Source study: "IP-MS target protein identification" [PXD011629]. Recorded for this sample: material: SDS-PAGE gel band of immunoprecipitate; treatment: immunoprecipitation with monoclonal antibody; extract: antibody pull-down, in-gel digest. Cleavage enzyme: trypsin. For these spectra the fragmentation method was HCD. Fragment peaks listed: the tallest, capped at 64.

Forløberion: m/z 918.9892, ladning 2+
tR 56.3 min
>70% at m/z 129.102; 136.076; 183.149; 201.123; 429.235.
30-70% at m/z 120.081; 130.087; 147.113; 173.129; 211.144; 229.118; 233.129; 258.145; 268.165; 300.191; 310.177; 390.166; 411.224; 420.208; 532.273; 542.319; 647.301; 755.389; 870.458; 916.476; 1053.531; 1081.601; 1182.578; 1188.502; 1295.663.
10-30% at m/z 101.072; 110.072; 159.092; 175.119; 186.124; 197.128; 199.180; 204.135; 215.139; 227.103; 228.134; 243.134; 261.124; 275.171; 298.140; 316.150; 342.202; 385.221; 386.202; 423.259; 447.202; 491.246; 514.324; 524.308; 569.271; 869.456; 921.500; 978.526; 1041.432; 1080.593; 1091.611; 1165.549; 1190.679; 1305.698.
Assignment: SLVEIIEHGLVDEQQK, 99%
Calculated monoisotopic mass: 1835.9629 Da
Mass error: +0.5 ppm
Explained intensity: 53%
Cleavages seen: 13 of 15
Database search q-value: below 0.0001
Neutral mass: 1835.964 Da
Assignments: {"429.235": "b4", "201.123": "b2", "129.102": "y1-H2O", "916.476": "y8", "173.129": "a2", "147.113": "y1", "1053.531": "y9", "300.191": "b3", "1295.663": "y11", "1182.578": "y10", "542.319": "b5", "130.087": "y1-NH3", "647.301": "y5", "258.145": "y2-NH3", "411.224": "b4-H2O", "532.273": "y4", "275.171": "y2", "342.202": "LVE internal", "110.072": "Imm-H", "243.134": "EI internal", "1305.698": "b12", "215.139": "EI-CO internal", "921.500": "b8", "978.526": "b9", "1190.679": "b11", "524.308": "b5-H2O", "514.324": "a5", "1165.549": "y10-NH3", "385.221": "y3-H2O", "386.202": "y3-NH3", "101.072": "Imm-Q", "1091.611": "b10"}
Likely co-fragmented peptide: LDSVESVLPYEYTAFDFC(+57.02)QASEGK [z=3] - y2 204.135, b2 229.118, b3 316.150, y4 420.208, y5 491.246, y9 1041.432, y10 1188.502